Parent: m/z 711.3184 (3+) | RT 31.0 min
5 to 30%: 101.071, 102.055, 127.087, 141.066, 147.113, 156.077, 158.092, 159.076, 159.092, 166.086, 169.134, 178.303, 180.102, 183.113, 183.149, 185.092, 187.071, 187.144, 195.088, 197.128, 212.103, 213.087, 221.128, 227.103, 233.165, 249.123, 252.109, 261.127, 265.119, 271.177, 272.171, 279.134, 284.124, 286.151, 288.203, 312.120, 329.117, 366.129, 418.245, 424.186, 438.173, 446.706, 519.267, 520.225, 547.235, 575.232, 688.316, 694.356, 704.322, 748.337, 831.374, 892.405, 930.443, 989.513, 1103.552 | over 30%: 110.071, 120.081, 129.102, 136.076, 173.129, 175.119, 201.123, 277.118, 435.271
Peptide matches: {"DAHNHIFGM(+15.99)VVM(+15.99)NDWSAR": "99%"}
Precursor error: -1.4 ppm; Explained intensity: 37%; Bond coverage: 9 of 17; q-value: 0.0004; Species: Scylla paramamosain; Stretches of unproven order: D1-A2, H3-N4, F7-G8, V10-M12, N13-D14, W15-A17
Labelled peaks:
110.07	Imm-H
120.08	Imm-F
158.09	y1-NH3
159.08	a2
159.09	Imm-W
175.12	y1
187.07	b2
438.17	b4
446.71	b8++
519.27	y4
520.23	b9++
547.24	a5
575.23	b5
688.32	b6
748.34	y6
831.37	y7-CH4SO
892.41	b8
930.44	y8-CH4SO

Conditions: The sample was taken from Scylla paramamosain. Peptides were generated by digestion with trypsin. Setup: Orbitrap Fusion Lumos, HCD.